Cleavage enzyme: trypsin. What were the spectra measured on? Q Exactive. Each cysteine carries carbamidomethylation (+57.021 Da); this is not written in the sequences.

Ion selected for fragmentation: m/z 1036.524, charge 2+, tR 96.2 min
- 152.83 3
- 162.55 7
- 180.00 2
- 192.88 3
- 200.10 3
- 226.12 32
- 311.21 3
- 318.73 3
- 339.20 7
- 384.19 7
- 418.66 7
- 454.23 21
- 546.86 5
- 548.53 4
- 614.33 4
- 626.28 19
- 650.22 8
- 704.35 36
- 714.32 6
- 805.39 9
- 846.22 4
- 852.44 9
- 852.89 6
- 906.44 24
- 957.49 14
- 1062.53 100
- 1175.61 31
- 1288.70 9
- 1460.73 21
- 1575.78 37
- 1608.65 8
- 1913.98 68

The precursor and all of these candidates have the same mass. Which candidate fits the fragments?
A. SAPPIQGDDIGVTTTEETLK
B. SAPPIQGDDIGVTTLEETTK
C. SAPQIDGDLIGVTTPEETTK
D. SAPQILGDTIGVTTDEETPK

Answer: C
Matched ions (b and y): 2 for A, 2 for B, 11 for C and 4 for D.

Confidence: secure
Labelled peaks: 226.12 int PQ, 339.20 int PQI, 384.19 b4+, 454.23 int PQID, 626.28 int PQIDGD, 704.35 y6+, 805.39 y7+, 906.44 y8+, 957.49 y18++, 1062.53 y10+, 1175.61 y11+, 1288.70 y12+, 1460.73 y14+, 1575.78 y15+, 1913.98 y18+